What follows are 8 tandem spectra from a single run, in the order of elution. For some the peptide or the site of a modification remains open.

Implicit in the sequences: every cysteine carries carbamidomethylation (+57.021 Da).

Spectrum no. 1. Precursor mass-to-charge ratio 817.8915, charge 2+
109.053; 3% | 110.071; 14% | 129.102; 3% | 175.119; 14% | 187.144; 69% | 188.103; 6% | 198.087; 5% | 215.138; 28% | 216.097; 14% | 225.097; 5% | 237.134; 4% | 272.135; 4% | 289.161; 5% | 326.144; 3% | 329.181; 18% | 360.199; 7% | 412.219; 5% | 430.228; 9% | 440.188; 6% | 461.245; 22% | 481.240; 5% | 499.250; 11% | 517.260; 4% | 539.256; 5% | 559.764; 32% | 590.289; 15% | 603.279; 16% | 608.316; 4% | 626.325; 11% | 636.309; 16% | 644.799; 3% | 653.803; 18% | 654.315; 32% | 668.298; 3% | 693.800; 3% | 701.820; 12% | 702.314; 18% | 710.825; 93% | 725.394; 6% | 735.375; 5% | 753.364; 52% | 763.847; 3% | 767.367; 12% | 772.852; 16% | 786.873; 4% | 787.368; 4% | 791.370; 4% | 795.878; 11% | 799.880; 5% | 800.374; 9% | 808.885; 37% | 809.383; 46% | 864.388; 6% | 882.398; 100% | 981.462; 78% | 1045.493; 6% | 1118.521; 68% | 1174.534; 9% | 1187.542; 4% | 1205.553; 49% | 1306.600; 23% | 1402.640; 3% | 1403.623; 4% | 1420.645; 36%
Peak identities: none made
Plausible peptides: no confident match

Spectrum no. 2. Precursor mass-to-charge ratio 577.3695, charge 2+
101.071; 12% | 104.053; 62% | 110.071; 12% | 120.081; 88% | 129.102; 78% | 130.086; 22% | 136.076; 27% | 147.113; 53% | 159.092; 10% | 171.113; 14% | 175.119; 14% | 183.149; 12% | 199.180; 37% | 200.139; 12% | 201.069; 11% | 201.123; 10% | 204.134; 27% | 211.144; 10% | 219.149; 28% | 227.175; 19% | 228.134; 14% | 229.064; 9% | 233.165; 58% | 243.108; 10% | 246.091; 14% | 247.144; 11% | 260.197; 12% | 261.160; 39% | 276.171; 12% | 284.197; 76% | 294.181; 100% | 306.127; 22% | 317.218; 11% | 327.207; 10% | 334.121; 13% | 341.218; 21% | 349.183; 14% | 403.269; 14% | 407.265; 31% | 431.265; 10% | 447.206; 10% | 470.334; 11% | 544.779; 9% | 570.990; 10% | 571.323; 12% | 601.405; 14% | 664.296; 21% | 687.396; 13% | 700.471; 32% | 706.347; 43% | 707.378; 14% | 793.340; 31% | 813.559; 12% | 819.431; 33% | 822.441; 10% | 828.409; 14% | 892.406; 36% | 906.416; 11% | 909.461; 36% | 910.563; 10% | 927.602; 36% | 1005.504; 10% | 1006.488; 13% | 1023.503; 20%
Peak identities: 171.113 [b2], 175.119 [y1], 200.139 [a3], 228.134 [b3], 341.218 [b4], 407.265 [y6^2]
Plausible peptides:
1. GIGLVNLRRR | 40%
2. KTPIGIGGIGIK | 5%
The evidence is split between these peptides.
Likely also present: ILNIVVVQKK (2+), giving 147.113 [y1], 227.175 [b2], 403.269 [y3], 601.405 [y5], 700.471 [y6], 813.559 [y7], 927.602 [y8]

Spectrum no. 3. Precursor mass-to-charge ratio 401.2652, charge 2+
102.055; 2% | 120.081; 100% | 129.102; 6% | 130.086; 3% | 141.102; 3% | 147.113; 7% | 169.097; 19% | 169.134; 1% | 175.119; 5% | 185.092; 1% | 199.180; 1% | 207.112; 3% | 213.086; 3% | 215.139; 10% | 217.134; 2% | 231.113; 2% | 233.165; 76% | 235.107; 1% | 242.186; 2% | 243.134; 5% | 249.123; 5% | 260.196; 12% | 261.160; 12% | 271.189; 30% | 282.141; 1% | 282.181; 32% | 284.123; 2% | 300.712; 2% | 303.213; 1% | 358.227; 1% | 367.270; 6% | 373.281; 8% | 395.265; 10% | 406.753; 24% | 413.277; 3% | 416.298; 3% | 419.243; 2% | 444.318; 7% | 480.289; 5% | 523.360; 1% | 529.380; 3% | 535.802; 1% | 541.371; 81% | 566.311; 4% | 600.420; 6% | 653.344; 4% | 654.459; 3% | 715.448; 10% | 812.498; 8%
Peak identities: 120.081 [immonium F], 129.102 [y1-H2O], 130.086 [y1-NH3], 141.102 [int(PA-CO)], 147.113 [y1], 169.097 [int(PA)], 233.165 [a2], 242.186 [y2-H2O], 260.196 [y2], 261.160 [b2], 271.189 [y5^2], 282.181 [int(LPA)], 373.281 [y3], 395.265 [int(LPAI)], 444.318 [y4], 541.371 [y5], 654.459 [y6]
Plausible peptides:
1. FLPAILK | 95%
Modifications: none | Elemental formula: C41H68N8O8 | Theoretical neutral mass: 800.5160 Da | Precursor mass error: -0.2 ppm | Share of listed intensity explained: 76% | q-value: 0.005

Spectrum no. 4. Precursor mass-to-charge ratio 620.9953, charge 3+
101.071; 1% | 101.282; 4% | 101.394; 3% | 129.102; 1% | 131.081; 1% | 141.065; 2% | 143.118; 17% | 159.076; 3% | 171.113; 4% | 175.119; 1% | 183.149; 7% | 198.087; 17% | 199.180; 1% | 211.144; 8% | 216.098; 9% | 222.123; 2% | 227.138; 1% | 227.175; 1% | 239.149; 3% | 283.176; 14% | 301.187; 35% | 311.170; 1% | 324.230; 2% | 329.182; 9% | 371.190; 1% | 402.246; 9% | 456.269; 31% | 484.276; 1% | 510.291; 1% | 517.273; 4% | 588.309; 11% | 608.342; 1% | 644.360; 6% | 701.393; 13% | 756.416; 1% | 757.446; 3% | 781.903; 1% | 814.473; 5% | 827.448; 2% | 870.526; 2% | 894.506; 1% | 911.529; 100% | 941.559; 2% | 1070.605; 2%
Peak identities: none made
Plausible peptides: not identified
Several fragments fit a peptide of similar m/z: GTGIPLIADGGLR (2+), giving 159.076 [b2], 175.119 [y1], 216.098 [b3], 329.182 [b4], 402.246 [y4], 517.273 [y5], 588.309 [y6], 701.393 [y7], 814.473 [y8], 911.529 [y9]

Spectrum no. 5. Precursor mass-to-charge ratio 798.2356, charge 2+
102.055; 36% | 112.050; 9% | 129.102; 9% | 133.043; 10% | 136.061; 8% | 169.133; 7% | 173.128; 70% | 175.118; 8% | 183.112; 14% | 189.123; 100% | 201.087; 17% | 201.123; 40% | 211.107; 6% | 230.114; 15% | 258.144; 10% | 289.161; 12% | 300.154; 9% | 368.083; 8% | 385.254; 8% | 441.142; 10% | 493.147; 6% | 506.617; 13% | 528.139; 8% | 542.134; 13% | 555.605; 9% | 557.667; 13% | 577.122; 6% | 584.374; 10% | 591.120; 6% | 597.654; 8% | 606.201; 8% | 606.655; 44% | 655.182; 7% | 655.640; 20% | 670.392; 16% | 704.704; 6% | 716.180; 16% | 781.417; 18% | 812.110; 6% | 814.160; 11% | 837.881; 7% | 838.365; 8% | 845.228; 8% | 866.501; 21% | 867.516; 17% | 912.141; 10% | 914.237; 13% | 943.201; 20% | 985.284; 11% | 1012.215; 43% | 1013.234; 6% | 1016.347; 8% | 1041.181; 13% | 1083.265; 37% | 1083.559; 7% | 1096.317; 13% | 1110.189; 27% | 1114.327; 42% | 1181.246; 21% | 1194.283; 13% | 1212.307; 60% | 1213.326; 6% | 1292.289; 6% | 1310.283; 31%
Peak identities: none made
Plausible peptides: unidentified

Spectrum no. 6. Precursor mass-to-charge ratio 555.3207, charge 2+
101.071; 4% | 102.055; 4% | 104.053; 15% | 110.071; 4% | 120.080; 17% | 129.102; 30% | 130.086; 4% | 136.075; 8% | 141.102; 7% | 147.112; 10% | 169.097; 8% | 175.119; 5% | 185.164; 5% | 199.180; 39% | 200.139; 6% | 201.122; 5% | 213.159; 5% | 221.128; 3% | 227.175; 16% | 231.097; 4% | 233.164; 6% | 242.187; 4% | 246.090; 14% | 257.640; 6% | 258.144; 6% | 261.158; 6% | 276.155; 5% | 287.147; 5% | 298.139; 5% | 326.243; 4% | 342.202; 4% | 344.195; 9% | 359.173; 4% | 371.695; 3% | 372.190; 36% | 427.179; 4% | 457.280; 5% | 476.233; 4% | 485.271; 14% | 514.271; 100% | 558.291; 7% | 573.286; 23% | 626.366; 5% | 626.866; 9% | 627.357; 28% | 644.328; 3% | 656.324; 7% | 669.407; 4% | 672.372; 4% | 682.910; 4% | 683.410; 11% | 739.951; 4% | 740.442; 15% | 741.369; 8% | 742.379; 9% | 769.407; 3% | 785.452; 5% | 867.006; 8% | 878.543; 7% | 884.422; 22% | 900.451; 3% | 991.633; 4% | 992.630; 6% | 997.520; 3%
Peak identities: none made
Plausible peptides: none found

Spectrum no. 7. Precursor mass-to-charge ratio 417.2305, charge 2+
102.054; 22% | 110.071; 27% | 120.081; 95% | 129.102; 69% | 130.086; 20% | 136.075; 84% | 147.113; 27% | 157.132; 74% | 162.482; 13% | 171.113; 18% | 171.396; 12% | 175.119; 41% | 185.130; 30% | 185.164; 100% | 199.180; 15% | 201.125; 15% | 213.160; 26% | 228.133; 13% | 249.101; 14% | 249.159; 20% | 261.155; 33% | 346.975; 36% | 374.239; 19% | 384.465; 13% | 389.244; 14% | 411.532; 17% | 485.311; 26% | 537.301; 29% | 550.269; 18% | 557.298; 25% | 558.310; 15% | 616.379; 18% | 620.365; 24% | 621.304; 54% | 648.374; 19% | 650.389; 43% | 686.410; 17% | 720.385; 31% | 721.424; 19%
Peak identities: none made
Plausible peptides: unassigned

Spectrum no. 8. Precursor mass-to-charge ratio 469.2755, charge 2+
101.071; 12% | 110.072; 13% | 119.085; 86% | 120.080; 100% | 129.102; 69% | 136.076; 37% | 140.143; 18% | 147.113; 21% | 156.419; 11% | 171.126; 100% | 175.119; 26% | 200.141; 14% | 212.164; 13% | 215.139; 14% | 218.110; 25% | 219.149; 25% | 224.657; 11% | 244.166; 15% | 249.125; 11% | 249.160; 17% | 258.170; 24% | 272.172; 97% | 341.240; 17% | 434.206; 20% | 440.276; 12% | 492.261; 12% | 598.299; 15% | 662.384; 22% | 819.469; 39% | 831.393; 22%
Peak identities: none made
Plausible peptides: not identified

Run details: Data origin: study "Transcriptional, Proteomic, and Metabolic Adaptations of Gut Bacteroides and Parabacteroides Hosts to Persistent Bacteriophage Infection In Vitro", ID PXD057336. The digest was prepared with trypsin. MS/MS on Orbitrap Exploris 480, fragmentation by HCD.